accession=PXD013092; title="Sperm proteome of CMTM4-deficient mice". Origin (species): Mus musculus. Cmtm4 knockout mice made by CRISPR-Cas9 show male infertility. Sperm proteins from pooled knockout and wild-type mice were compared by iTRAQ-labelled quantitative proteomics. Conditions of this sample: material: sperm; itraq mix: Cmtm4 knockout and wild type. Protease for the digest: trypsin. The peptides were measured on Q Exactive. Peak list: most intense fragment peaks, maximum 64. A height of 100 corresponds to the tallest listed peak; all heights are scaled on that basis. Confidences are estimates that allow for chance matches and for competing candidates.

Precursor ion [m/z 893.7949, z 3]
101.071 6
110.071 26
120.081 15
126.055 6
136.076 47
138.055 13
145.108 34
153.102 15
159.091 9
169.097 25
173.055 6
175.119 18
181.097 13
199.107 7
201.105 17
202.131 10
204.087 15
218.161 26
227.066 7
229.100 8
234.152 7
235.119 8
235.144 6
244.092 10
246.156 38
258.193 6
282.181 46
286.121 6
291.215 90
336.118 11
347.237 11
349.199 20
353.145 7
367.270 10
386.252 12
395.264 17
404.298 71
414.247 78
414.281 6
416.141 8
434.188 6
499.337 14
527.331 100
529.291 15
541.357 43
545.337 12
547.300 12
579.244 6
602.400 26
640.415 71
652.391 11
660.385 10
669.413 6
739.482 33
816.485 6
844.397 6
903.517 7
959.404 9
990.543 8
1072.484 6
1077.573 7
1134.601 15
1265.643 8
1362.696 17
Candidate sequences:
  [iTRAQ4plex]-TPALIVYGDQDPMGSSSFQHLK[iTRAQ4plex] - 0.99
Modifications: an iTRAQ 4-plex tag on the N-terminus and an iTRAQ 4-plex tag on K22
Elemental formula: C114[13C]6H187N29[15N]2O36S
Bonds covered: 16 of 21
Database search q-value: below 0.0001
From protein: Putative protein-lysine deacylase ABHD14B (Abhd14b, Q8VCR7)
Residues: 152-173
Observed mass: 2678.363 Da
Residues the ladder does not order: P2-A3, Y7-D11
Explained peaks:
ion	m/z
b4	527.331
y1	291.215
b3	414.247
b5	640.415
y2	404.298
imm Y	136.076
internal PAL	282.181
y3	541.357
b1	246.156
cleaved tag	145.108
b6	739.482
imm H	110.071
a1	218.161
internal PA	169.097
internal PM-CO	201.105
internal PALI	395.264
y11	1362.696
imm F	120.081
y9	1134.601
a4	499.337
a3	386.252
y4-NH3	652.391
internal YGD	336.118
internal DQ	244.092
internal PM	229.100
y10	1265.643
y7	990.543
internal GDQD	416.141
y8	1077.573
y6	903.517
imm Q	101.071
y5	816.485
internal PMG	286.121
internal GD	173.055
y4	669.413